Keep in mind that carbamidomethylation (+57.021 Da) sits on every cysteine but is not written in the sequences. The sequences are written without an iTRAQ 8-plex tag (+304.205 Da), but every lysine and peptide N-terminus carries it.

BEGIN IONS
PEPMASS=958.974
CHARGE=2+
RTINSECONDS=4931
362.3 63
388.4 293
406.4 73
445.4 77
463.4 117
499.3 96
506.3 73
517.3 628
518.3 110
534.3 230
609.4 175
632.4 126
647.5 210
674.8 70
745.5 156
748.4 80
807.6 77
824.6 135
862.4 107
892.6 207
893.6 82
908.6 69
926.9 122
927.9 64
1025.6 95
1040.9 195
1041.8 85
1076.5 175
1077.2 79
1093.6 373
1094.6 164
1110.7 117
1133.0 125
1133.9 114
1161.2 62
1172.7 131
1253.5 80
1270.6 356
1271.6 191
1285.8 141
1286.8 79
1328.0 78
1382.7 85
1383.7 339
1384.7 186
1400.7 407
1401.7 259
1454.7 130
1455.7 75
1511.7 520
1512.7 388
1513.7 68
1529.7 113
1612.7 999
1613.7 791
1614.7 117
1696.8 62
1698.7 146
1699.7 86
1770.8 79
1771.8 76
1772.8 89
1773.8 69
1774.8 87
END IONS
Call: TGALCW[+31.9898]FLDEAAAR
Match confidence: 90%
Other possibilities: nothing close
Mods: dioxidation on W6 | Theoretical neutral mass: 1915.9405 Da | Intensity explained: 60% | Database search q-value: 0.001 | Neutral mass: 1915.933 Da | Residues the ladder does not order: A11-R14
Labelled peaks: [(388.4, "y4"), (406.4, "b1"), (445.4, "b2-H2O"), (463.4, "b2"), (499.3, "y5-H2O"), (506.3, "a3"), (517.3, "y5"), (518.3, "y5 isotope"), (534.3, "b3"), (632.4, "y6"), (647.5, "b4"), (745.5, "y7"), (807.6, "b5"), (892.6, "y8"), (893.6, "y8 isotope"), (1025.6, "b6"), (1093.6, "y9-NH3"), (1094.6, "y9-NH3 isotope"), (1110.7, "y9"), (1172.7, "b7"), (1253.5, "y10-NH3"), (1270.6, "y10"), (1271.6, "y10 isotope"), (1285.8, "b8"), (1286.8, "b8 isotope"), (1382.7, "b9-H2O"), (1383.7, "y11"), (1384.7, "y11 isotope"), (1400.7, "b9"), (1401.7, "b9 isotope"), (1454.7, "y12"), (1455.7, "y12 isotope"), (1511.7, "y13"), (1512.7, "y13 isotope"), (1529.7, "b10")]

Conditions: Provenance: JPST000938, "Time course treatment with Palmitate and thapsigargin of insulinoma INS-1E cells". organism=Rattus rattus. Experimental condition: material: INS-1E insulinoma cells; strain: INS-1E. The digesting enzyme was trypsin. MS2 spectra: CID, acquired on LTQ Orbitrap Velos. The fragment scans are low resolution (about ±0.5 m/z).